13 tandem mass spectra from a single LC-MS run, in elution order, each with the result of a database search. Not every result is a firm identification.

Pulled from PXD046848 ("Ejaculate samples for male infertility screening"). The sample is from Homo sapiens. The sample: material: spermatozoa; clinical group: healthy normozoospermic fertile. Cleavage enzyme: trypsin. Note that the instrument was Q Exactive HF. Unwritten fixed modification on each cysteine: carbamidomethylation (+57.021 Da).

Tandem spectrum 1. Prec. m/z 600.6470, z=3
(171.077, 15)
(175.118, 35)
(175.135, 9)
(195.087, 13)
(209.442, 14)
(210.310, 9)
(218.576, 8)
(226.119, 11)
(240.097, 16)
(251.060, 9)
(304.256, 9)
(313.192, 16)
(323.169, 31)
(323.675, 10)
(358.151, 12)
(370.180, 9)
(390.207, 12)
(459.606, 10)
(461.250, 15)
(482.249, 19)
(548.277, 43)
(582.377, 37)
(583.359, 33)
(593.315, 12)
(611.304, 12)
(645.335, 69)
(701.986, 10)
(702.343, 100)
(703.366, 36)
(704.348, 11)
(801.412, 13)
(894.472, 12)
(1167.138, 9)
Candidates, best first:
1. IGPQQSISTSVGPSASQR [high, 90%]
Modifications: none | Theoretical neutral mass: 1798.9173 Da | Error: +1.0 ppm | Bond coverage: 8 of 17 | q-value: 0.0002
What each peak is:
175.118 → y1
226.119 → int PQ
323.169 → y6^2+
390.207 → y3
461.250 → y4
548.277 → y5
593.315 → b6-H2O
611.304 → b6
645.335 → y6
702.343 → y7
801.412 → y8
894.472 → b9-H2O

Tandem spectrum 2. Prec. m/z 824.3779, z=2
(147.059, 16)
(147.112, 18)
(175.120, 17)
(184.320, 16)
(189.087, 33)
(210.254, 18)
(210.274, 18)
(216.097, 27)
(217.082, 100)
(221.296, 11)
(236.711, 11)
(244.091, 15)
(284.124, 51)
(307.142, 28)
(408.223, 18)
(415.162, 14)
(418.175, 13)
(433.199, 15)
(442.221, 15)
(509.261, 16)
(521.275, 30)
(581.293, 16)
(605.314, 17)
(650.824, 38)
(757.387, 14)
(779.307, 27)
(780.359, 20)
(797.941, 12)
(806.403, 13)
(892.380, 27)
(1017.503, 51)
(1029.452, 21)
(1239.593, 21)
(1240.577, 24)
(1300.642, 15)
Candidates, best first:
1. SEMPADPYHVTICK [high, 90%]
Modifications: only the fixed ones | Theoretical neutral mass: 1646.7433 Da | Error: -1.2 ppm | Bond coverage: 6 of 13 | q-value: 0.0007
What each peak is:
147.112 → y1
189.087 → a2
217.082 → b2
284.124 → int PAD
307.142 → y2
415.162 → int MPAD
509.261 → y8^2+
521.275 → y4
650.824 → y11^2+
1017.503 → y8
1300.642 → y11

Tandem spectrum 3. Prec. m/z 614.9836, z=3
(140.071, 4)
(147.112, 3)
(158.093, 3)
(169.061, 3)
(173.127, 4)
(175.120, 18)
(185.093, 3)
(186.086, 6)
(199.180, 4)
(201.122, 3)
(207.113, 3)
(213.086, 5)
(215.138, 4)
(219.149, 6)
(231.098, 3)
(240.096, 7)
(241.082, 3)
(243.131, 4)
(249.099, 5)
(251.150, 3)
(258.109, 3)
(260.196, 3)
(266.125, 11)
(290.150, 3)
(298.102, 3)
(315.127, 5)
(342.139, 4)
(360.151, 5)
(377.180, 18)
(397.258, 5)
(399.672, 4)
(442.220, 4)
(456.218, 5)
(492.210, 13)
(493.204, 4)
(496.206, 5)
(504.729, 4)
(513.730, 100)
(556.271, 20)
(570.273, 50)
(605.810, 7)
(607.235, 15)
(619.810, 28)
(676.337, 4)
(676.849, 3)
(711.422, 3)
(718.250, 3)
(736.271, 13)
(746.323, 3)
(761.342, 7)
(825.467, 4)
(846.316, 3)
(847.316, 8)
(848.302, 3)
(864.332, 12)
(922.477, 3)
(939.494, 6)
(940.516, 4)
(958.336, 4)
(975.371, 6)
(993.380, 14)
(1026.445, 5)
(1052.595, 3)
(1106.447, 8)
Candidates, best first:
1. ETFVGQELNNTNVHLK [high, 90%]
Modifications: none | Theoretical neutral mass: 1841.9272 Da | Error: +1.0 ppm | Bond coverage: 8 of 15 | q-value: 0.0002
What each peak is:
147.112 → y1
213.086 → b2-H2O
231.098 → b2
260.196 → y2
360.151 → b3-H2O
397.258 → y3
711.422 → y6
825.467 → y7
922.477 → y8-NH3
939.494 → y8
1052.595 → y9
Likely interfering peptide: HQHGSHGGLDIVIIEQEDDSDR (4+), giving y1 175.120, b2 266.125, y2 290.150, y3 377.180, y4 492.210, y5 607.235, y6 736.271, y7 864.332, y8 993.380

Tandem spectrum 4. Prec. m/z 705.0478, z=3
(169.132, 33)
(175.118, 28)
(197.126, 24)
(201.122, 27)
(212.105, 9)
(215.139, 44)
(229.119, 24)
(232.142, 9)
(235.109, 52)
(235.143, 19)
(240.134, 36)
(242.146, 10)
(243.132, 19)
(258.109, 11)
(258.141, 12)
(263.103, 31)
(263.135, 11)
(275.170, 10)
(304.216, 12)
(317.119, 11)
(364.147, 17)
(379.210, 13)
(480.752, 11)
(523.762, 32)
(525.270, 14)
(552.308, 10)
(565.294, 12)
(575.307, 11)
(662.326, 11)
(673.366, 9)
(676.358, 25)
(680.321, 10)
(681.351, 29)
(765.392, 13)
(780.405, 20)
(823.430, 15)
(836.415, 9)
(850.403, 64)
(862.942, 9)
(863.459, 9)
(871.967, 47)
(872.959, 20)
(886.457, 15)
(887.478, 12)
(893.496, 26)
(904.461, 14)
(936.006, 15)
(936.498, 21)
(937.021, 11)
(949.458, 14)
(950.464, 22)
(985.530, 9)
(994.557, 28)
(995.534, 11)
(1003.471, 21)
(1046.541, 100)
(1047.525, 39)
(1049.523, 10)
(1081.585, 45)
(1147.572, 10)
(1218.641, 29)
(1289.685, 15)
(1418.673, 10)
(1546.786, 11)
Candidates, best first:
1. IEKPVQEAHSTLVETLYR [very high, 99%]
Modifications: none | Theoretical neutral mass: 2112.1215 Da | Error: +0.0 ppm | Bond coverage: 12 of 17 | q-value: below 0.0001
What each peak is:
175.118 → y1
215.139 → a2
243.132 → b2
275.170 → b5-H2O^2+
552.308 → y4
662.326 → int PVQEAH
681.351 → y5
765.392 → y13-NH3^2+
823.430 → y14^2+
862.942 → y15-H2O^2+
863.459 → y15-NH3^2+
871.967 → y15^2+
893.496 → y7
936.006 → y16^2+
994.557 → y8
1081.585 → y9
1218.641 → y10
1289.685 → y11
1546.786 → y13

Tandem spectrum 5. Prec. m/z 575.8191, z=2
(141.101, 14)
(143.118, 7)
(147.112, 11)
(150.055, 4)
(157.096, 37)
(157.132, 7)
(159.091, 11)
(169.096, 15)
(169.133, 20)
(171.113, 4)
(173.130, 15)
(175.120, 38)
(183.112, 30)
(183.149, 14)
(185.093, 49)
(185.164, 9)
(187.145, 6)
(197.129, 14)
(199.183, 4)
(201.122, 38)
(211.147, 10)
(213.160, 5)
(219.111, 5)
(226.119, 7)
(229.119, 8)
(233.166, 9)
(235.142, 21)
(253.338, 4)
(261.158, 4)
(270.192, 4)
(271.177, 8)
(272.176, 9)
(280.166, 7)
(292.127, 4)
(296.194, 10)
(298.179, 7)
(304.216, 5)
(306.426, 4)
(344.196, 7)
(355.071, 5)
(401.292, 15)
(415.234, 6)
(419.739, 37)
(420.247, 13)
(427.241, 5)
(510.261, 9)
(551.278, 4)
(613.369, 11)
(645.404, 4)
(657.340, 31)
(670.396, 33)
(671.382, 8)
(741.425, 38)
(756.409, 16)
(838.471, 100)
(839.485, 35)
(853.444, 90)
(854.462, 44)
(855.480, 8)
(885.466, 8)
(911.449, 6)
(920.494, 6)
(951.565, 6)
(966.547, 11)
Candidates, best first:
1. SPLPVFAYTR [very high, 99%]
Modifications: none | Theoretical neutral mass: 1149.6182 Da | Error: +4.7 ppm | Bond coverage: 5 of 9 | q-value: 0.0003
What each peak is:
157.096 → a2
175.120 → y1
185.093 → b2
280.166 → b3-H2O
298.179 → b3
344.196 → int PVF
415.234 → int PVFA
657.340 → y5
756.409 → y6
966.547 → y8
Likely interfering peptide: VTLPAGPDILR (2+), giving b2 201.122, y3 401.292, y5 613.369, y6 670.396, y7 741.425, y9 951.565

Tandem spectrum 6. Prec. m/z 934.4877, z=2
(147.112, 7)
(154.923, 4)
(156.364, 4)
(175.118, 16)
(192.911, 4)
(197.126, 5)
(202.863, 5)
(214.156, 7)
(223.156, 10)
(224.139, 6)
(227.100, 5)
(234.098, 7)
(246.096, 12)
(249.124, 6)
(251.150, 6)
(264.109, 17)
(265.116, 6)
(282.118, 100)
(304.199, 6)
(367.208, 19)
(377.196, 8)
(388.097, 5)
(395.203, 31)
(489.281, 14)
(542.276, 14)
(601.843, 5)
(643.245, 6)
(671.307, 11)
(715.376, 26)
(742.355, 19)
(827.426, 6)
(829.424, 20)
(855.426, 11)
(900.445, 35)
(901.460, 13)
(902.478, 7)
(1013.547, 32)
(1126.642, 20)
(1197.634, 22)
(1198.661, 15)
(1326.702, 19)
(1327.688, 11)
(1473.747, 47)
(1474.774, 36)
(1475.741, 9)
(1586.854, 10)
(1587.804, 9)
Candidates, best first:
1. GSHIFEALLANPEGSGLR [very high, 99%]
Modifications: none | Theoretical neutral mass: 1866.9588 Da | Error: +1.1 ppm | Bond coverage: 11 of 17 | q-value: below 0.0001
What each peak is:
175.118 → y1
223.156 → int HI-CO
251.150 → int HI
264.109 → b3-H2O
282.118 → b3
367.208 → a4
377.196 → b4-H2O
395.203 → b4
489.281 → y5
542.276 → b5
671.307 → b6
715.376 → y7
742.355 → b7
829.424 → y8
855.426 → b8
900.445 → y9
1013.547 → y10
1126.642 → y11
1326.702 → y13
1473.747 → y14
1586.854 → y15

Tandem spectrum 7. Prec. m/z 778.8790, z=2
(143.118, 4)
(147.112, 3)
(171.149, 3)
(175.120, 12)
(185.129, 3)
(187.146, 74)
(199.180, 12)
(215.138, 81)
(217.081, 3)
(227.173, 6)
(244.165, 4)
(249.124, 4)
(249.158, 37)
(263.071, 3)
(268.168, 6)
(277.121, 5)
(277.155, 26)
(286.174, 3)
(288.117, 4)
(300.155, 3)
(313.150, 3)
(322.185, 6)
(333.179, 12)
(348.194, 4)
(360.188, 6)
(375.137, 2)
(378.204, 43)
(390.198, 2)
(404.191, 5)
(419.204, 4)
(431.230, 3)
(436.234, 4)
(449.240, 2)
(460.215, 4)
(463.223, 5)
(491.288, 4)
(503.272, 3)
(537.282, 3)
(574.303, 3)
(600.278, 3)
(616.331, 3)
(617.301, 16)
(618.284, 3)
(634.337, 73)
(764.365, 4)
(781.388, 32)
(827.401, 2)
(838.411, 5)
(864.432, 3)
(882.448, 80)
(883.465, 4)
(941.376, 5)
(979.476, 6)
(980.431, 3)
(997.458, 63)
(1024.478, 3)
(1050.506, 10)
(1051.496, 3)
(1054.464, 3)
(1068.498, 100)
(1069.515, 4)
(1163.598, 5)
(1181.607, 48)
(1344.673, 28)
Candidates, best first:
1. LIFELYCDVCPK [high, 90%]
Modifications: only the fixed ones | Theoretical neutral mass: 1555.7415 Da | Error: +1.3 ppm | Bond coverage: 8 of 11 | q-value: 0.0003
What each peak is:
147.112 → y1
199.180 → a2
227.173 → b2
244.165 → y2
404.191 → y3
503.272 → y4
600.278 → y5-H2O
618.284 → y5
941.376 → y7
1054.464 → y8

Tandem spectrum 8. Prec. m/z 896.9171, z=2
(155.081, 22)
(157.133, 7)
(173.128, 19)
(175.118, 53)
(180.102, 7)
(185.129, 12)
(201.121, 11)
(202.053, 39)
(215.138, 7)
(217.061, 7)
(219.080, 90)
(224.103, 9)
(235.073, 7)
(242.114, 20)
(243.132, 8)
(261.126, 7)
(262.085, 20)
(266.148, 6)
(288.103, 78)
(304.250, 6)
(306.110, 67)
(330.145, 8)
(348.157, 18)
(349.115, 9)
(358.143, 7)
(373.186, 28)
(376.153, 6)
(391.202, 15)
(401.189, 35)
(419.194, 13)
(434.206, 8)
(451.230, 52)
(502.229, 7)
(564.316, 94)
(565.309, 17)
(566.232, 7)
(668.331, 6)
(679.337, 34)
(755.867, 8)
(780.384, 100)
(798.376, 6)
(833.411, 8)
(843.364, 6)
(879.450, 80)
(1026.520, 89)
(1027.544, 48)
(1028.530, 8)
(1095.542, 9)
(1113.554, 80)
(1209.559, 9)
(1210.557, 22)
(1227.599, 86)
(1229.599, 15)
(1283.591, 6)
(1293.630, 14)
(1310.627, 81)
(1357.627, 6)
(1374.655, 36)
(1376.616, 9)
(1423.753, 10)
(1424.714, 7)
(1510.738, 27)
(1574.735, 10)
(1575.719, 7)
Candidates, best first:
1. AM(ox)SIM(ox)NSFVTDIFER [very high, 99%]
Modifications: oxidation on M2 and oxidation on M5 | Theoretical neutral mass: 1791.8172 Da | Error: +1.4 ppm | Bond coverage: 12 of 14 | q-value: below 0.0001
What each peak is:
155.081 → b2-CH4SO
173.128 → int SI-CO
175.118 → y1
201.121 → int SI
217.061 → int M(ox)S-H2O
219.080 → b2
235.073 → int M(ox)S
242.114 → b3-CH4SO
261.126 → int IM(ox)
262.085 → int M(ox)N
288.103 → b3-H2O
306.110 → b3
330.145 → int M(ox)SI-H2O
348.157 → int M(ox)SI
349.115 → int M(ox)NS
391.202 → a4
401.189 → b4-H2O
419.194 → b4
434.206 → y3-NH3
451.230 → y3
502.229 → b5-CH4SO
564.316 → y4
566.232 → b5
679.337 → y5
780.384 → y6
879.450 → y7
1026.520 → y8
1095.542 → y9-H2O
1113.554 → y9
1210.557 → y10-NH3
1227.599 → y10
1310.627 → y11-CH4SO
1357.627 → y11-NH3
1374.655 → y11
1510.738 → y13-CH4SO
1574.735 → y13

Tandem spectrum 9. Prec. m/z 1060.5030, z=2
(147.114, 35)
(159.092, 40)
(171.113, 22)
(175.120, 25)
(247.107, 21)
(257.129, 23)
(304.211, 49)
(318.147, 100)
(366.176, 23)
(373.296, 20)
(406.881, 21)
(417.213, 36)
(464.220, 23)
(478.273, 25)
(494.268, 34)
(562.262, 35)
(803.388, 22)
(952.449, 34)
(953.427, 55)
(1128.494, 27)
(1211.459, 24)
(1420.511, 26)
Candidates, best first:
1. GLM(ox)VYANQVASDM(ox)MVSLMK [very low, 35%]
2. GLM(ox)VYANQVASDMM(ox)VSLMK [very low, 35%]
3. GLM(ox)VYANQVASDMMVSLM(ox)K [very low, 20%]
What each peak is (best match):
147.114 → y1
171.113 → b2
318.147 → b3
417.213 → b4
478.273 → y4
562.262 → b5-H2O
952.449 → y8-H2O
953.427 → y8-NH3
1128.494 → y10

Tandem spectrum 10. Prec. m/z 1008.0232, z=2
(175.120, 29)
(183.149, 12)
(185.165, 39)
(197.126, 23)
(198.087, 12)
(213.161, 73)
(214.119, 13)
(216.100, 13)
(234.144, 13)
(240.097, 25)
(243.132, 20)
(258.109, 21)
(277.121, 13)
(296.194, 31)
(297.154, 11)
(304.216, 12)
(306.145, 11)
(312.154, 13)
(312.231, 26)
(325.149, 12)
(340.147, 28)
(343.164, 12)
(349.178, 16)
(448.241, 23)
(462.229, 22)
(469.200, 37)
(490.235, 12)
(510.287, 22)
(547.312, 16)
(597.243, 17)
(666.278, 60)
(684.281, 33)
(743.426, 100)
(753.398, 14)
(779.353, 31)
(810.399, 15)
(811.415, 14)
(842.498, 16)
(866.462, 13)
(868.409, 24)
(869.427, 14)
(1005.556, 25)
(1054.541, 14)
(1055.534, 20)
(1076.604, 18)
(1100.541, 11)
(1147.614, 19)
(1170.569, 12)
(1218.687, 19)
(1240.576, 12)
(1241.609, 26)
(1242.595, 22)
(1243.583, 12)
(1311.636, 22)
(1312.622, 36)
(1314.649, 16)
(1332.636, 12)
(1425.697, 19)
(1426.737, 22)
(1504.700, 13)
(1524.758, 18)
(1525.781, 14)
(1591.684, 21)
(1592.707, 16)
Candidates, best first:
1. (pyro)-QDLEQSLAAAYVPVVVDSK [very high, 99%]
Modifications: cyclisation to pyroglutamate on the N-terminus | Theoretical neutral mass: 2014.0259 Da | Error: +3.0 ppm | Bond coverage: 14 of 18 | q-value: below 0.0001
What each peak is:
214.119 → int AAA
234.144 → y2
296.194 → int VPV
306.145 → int AAY
312.154 → a3
340.147 → b3
349.178 → y3
448.241 → y4
469.200 → b4
547.312 → y5
597.243 → b5
666.278 → b6-H2O
684.281 → b6
743.426 → y7
779.353 → b7-H2O
842.498 → y8
868.409 → b8
1005.556 → y9
1076.604 → y10
1147.614 → y11
1218.687 → y12

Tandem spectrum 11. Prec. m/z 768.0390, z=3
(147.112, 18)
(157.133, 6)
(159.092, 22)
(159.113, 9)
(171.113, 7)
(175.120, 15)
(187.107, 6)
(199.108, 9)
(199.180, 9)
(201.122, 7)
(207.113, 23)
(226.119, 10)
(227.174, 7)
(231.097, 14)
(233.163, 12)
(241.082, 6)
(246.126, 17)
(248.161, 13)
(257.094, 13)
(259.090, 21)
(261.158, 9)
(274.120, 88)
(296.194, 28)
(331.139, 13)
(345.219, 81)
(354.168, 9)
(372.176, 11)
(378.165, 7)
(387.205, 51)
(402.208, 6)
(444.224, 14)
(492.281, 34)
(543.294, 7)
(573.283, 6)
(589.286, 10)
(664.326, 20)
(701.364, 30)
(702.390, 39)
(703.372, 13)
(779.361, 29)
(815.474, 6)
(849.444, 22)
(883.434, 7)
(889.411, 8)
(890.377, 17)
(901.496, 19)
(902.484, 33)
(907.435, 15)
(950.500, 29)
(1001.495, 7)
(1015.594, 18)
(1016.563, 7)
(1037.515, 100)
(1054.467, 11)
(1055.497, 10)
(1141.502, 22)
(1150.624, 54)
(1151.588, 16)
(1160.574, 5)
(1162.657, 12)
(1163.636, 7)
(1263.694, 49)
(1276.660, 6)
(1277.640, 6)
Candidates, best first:
1. VSGWLQTEFLSFQDGDFPTK [very high, 99%]
Modifications: none | Theoretical neutral mass: 2301.0954 Da | Error: -0.1 ppm | Bond coverage: 10 of 19 | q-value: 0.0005
What each peak is:
147.112 → y1
159.092 → immonium W
159.113 → a2
187.107 → b2
226.119 → b3-H2O
248.161 → y2
331.139 → int SGW
345.219 → y3
378.165 → int TEF
444.224 → int SGWL
492.281 → y4
543.294 → b5
589.286 → y5-H2O
664.326 → y6
779.361 → y7
883.434 → b8-H2O
889.411 → y8-H2O
890.377 → y8-NH3
1054.467 → y9
1141.502 → y10

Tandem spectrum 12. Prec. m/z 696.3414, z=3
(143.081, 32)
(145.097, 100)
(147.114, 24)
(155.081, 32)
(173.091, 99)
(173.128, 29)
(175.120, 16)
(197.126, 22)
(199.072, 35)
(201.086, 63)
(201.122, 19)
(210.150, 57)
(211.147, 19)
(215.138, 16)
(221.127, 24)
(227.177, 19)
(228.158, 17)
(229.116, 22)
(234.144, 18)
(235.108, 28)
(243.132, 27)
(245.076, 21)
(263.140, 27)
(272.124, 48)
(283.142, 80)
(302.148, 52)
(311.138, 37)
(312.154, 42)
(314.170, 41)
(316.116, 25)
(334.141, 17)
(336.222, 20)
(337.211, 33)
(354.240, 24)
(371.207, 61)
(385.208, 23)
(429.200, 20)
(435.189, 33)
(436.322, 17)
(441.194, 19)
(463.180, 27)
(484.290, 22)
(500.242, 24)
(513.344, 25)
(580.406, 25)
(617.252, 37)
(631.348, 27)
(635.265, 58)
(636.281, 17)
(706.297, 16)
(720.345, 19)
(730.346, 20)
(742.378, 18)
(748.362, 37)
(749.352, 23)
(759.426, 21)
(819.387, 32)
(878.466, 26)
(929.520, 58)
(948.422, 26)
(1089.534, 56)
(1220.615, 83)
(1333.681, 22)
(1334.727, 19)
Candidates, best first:
1. ATFYAAEIMCGLQFLHSK [very high, 99%]
Modifications: only the fixed ones | Theoretical neutral mass: 2086.0016 Da | Error: +0.4 ppm | Bond coverage: 11 of 17 | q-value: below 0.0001
What each peak is:
145.097 → a2
147.114 → y1
155.081 → b2-H2O
173.091 → b2
234.144 → y2
272.124 → int AAE
302.148 → b3-H2O
314.170 → int AEI
371.207 → y3
385.208 → int AAEI
435.189 → int YAAE
484.290 → y4
631.348 → y5
742.378 → y6-NH3
759.426 → y6
929.520 → y8
1089.534 → y9
1220.615 → y10
1333.681 → y11

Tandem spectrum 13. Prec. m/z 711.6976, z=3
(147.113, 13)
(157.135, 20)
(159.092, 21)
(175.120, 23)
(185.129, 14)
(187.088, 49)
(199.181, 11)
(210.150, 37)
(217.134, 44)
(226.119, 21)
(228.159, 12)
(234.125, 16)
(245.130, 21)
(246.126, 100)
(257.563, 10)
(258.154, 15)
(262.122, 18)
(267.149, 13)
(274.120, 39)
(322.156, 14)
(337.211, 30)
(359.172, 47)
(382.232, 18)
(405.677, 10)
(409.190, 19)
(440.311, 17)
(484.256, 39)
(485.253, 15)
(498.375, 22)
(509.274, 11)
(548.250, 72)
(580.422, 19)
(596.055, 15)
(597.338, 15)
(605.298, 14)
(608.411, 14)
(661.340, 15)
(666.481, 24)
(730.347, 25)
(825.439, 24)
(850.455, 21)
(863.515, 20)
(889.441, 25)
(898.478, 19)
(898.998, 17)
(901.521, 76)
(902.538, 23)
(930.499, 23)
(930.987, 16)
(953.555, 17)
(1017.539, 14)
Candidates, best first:
1. SWPFNLEEIKDLLPEM(ox)R [high, 90%]
Modifications: oxidation on M16 | Theoretical neutral mass: 2132.0612 Da | Error: +4.6 ppm | Bond coverage: 7 of 16 | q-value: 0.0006
What each peak is:
159.092 → immonium W
175.120 → y1
246.126 → a2
274.120 → b2
322.156 → y2
359.172 → int PFN
484.256 → y4-CH4SO
509.274 → y8^2+
548.250 → y4
597.338 → y5-CH4SO
661.340 → y5
730.347 → int PFNLEE
889.441 → y7
930.499 → y15^2+
1017.539 → y8